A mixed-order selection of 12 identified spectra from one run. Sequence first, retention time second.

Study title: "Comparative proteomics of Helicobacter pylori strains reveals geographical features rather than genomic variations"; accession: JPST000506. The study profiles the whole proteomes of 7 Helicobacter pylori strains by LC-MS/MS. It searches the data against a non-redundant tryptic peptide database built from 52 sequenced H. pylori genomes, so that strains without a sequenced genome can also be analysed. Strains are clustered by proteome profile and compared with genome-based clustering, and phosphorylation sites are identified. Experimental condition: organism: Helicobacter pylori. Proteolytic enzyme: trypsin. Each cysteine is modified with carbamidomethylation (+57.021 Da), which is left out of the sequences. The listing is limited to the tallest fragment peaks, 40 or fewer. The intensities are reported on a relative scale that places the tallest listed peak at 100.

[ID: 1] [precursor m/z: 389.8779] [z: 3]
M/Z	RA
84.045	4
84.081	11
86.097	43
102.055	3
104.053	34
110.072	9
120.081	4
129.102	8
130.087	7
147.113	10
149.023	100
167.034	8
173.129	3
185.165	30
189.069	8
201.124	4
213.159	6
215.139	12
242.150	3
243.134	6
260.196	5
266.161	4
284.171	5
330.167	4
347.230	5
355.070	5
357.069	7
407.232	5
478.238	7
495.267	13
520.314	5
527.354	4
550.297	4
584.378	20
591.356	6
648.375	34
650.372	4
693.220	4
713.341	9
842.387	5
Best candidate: LVLESMPNHK, 0.99
Fragment matches: 147.113 y1; 284.171 y2; 495.267 y4; 713.341 y6; 842.387 y7; 478.238 y8^2; 213.159 b2; 129.102 y1-H2O; 130.087 y1-NH3; 266.161 y2-H2O; 185.165 a2; 330.167 int(LES); 84.045 imm E-H2O; 84.081 imm K-NH3; 86.097 imm L/I; 102.055 imm E; 104.053 imm M; 110.072 imm H
Another precursor seems to contribute: MGALM(+15.99)LK (2+), giving 189.069 b2; 260.196 y2; 407.232 y3; 520.314 y4; 591.356 y5; 648.375 y6
Recorded at 40.9 min

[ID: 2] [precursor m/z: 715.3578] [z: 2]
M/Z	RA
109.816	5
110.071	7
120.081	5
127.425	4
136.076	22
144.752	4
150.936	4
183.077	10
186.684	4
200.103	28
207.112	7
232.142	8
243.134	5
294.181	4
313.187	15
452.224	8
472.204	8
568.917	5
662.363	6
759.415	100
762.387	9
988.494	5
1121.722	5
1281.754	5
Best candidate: AQLENDPPLGYGR, 0.99
Fragment matches: 232.142 y2; 452.224 y4; 662.363 y6; 759.415 y7; 988.494 y9; 200.103 b2; 313.187 b3; 183.077 b2-NH3; 243.134 int(LE); 472.204 int(LEND); 136.076 imm Y
Recorded at 76.5 min

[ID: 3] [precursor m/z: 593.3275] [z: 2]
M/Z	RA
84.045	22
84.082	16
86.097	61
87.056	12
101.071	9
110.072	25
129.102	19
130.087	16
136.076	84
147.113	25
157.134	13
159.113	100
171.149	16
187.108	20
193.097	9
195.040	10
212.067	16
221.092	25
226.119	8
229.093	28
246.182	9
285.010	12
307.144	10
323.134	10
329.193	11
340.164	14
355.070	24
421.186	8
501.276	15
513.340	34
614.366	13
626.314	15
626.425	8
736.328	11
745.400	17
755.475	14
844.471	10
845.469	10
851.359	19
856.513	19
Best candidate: NNTTELPAVVK, 0.99
Fragment matches: 147.113 y1; 246.182 y2; 513.340 y5; 626.425 y6; 755.475 y7; 856.513 y8; 229.093 b2; 129.102 y1-H2O; 130.087 y1-NH3; 212.067 b2-NH3; 87.056 a1; 84.045 imm E-H2O; 84.082 imm K-NH3; 86.097 imm L/I
Another precursor seems to contribute: NPQVMIATPGR (2+), giving 329.193 y3; 340.164 b3; 501.276 y5; 614.366 y6; 745.400 y7; 844.471 y8
Recorded at 56.6 min

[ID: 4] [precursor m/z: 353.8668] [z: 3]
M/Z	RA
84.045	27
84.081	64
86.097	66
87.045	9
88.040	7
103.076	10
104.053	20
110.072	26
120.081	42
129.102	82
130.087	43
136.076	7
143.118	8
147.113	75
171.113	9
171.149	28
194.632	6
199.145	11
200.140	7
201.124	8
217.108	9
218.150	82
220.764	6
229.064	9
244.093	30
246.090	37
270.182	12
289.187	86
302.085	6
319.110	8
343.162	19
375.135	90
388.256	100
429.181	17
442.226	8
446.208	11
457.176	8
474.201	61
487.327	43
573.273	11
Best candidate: MNEVVVVAAK, 0.99
Fragment matches: 147.113 y1; 218.150 y2; 289.187 y3; 388.256 y4; 194.632 y4^2; 487.327 y5; 246.090 b2; 375.135 b3; 474.201 b4; 573.273 b5; 129.102 y1-H2O; 130.087 y1-NH3; 200.140 y2-H2O; 201.124 y2-NH3; 229.064 b2-NH3; 457.176 b4-NH3; 446.208 a4; 143.118 int(VA-CO); 171.113 int(VA); 171.149 int(VV-CO); 199.145 int(VV); 244.093 int(NE); 270.182 int(VVA); 343.162 int(NEV); 84.045 imm E-H2O; 84.081 imm K-NH3; 104.053 imm M
Recorded at 42.2 min

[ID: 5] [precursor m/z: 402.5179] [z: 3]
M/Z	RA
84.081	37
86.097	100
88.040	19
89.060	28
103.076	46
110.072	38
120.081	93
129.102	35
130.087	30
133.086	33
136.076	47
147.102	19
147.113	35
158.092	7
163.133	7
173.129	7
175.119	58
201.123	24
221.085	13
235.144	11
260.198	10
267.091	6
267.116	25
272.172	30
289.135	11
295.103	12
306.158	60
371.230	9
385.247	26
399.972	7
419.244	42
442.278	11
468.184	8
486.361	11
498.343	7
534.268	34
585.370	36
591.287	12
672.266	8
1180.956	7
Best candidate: DTHNFGDLMR, 0.99
Fragment matches: 175.119 y1; 306.158 y2; 419.244 y3; 534.268 y4; 591.287 y5; 468.184 b4; 672.266 b6; 158.092 y1-NH3; 289.135 y2-NH3; 88.040 a1; 86.097 imm L/I; 110.072 imm H; 120.081 imm F
Recorded at 98.7 min

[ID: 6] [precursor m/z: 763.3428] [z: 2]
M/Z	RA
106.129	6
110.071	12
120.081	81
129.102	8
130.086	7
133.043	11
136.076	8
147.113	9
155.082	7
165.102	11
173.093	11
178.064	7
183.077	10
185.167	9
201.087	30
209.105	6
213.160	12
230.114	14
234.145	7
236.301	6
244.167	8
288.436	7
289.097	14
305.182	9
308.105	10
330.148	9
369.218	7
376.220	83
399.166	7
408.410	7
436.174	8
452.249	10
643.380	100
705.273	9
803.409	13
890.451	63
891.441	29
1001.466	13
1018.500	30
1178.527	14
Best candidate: EAFCQSCPGITQK, 0.99
Fragment matches: 147.113 y1; 376.220 y3; 643.380 y6; 803.409 y7; 1018.500 y9; 1178.527 y10; 201.087 b2; 129.102 y1-H2O; 130.086 y1-NH3; 1001.466 y9-NH3; 183.077 b2-H2O; 330.148 b3-H2O; 705.273 b6-H2O; 173.093 a2; 155.082 int(PG); 230.114 int(TQ); 289.097 int(CQ); 308.105 int(FC); 120.081 imm F; 133.043 imm C(cam)
Recorded at 38.5 min

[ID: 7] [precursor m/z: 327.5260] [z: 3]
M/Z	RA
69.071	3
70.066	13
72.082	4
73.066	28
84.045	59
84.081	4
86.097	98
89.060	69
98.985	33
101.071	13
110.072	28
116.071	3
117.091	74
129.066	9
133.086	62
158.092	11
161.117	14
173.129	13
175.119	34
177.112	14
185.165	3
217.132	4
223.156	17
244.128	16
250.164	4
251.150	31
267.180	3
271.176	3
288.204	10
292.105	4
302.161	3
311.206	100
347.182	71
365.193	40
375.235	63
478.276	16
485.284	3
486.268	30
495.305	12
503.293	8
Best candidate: HLNLQSLR, 0.99
Fragment matches: 175.119 y1; 288.204 y2; 375.235 y3; 503.293 y4; 251.150 b2; 365.193 b3; 478.276 b4; 158.092 y1-NH3; 271.176 y2-NH3; 485.284 y4-H2O; 486.268 y4-NH3; 223.156 a2; 84.045 imm Q-NH3; 86.097 imm L/I; 101.071 imm Q; 110.072 imm H
Recorded at 46.3 min

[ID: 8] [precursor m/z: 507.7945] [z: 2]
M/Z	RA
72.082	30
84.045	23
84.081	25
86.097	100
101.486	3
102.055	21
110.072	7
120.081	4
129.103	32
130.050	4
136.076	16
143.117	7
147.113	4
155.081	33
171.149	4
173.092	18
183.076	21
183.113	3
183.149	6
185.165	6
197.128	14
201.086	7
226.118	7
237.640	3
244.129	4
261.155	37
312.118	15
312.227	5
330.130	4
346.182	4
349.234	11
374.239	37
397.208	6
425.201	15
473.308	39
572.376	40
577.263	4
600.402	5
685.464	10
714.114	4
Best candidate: EAEIVVLNK, 0.99
Fragment matches: 147.113 y1; 261.155 y2; 374.239 y3; 473.308 y4; 572.376 y5; 685.464 y6; 201.086 b2; 330.130 b3; 129.103 y1-H2O; 244.129 y2-NH3; 183.076 b2-H2O; 312.118 b3-H2O; 425.201 b4-H2O; 102.055 a1; 173.092 a2; 312.227 int(IVV); 72.082 imm V; 84.045 imm E-H2O; 84.081 imm K-NH3; 86.097 imm L/I
Recorded at 62.3 min

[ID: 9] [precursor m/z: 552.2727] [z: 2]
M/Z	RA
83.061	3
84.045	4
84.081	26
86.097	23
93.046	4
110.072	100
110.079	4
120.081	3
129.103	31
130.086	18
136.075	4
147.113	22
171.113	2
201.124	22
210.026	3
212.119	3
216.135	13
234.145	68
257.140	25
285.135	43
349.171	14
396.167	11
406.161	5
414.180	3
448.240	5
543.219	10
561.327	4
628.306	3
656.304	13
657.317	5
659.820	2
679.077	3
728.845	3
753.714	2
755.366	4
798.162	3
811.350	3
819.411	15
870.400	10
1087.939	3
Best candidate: HFEEIVDSK, 0.99
Fragment matches: 147.113 y1; 234.145 y2; 349.171 y3; 448.240 y4; 561.327 y5; 819.411 y7; 285.135 b2; 414.180 b3; 543.219 b4; 656.304 b5; 755.366 b6; 870.400 b7; 129.103 y1-H2O; 130.086 y1-NH3; 216.135 y2-H2O; 396.167 b3-H2O; 257.140 a2; 628.306 a5; 406.161 int(FEE); 84.045 imm E-H2O; 84.081 imm K-NH3; 86.097 imm L/I; 110.072 imm H; 120.081 imm F
Recorded at 13.7 min

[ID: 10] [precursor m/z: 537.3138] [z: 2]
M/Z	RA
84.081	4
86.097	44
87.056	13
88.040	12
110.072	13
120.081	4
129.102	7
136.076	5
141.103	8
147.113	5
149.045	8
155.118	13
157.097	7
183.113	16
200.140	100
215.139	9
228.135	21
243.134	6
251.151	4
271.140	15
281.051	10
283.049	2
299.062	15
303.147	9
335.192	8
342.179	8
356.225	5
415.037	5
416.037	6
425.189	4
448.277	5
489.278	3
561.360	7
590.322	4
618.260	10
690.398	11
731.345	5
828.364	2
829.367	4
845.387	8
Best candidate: VGNIELISTK, 0.99
Fragment matches: 147.113 y1; 335.192 y3; 448.277 y4; 561.360 y5; 690.398 y6; 157.097 b2; 271.140 b3; 129.102 a2; 84.081 imm K-NH3; 86.097 imm L/I; 87.056 imm N
Another precursor seems to contribute: NINLSNNHF (2+), giving 228.135 b2; 303.147 y2; 342.179 b3; 618.260 y5; 731.345 y6; 845.387 y7
Recorded at 88.4 min

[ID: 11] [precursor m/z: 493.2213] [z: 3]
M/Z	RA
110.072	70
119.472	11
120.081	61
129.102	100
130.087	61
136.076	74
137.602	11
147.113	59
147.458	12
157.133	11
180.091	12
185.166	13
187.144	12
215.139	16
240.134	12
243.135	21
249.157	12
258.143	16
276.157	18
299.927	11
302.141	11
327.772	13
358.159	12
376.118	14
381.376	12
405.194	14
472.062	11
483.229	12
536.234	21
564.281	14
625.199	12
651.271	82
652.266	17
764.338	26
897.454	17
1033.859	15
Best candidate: IEDNNQLDMEEK, 0.99
Fragment matches: 147.113 y1; 276.157 y2; 405.194 y3; 536.234 y4; 651.271 y5; 764.338 y6; 243.135 b2; 358.159 b3; 129.102 y1-H2O; 130.087 y1-NH3; 258.143 y2-H2O; 215.139 a2; 376.118 int(DME)
Recorded at 29.5 min

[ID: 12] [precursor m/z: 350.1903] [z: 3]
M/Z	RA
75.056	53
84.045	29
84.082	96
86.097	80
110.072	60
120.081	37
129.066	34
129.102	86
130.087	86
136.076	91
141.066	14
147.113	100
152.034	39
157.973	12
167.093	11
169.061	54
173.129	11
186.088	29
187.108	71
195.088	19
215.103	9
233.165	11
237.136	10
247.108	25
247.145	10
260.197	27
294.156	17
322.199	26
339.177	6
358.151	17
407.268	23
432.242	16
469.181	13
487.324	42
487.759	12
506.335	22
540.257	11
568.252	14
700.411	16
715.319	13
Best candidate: GQYGHVFIK, 0.99
Fragment matches: 147.113 y1; 260.197 y2; 407.268 y3; 506.335 y4; 322.199 y5^2; 700.411 y6; 432.242 y7^2; 186.088 b2; 129.102 y1-H2O; 130.087 y1-NH3; 487.759 y8-NH3^2; 169.061 b2-NH3; 167.093 int(GH-CO); 195.088 int(GH); 237.136 int(HV); 247.145 int(VF); 294.156 int(GHV); 358.151 int(YGH); 84.045 imm Q-NH3; 84.082 imm K-NH3; 86.097 imm L/I; 110.072 imm H; 120.081 imm F; 136.076 imm Y
Recorded at 30.8 min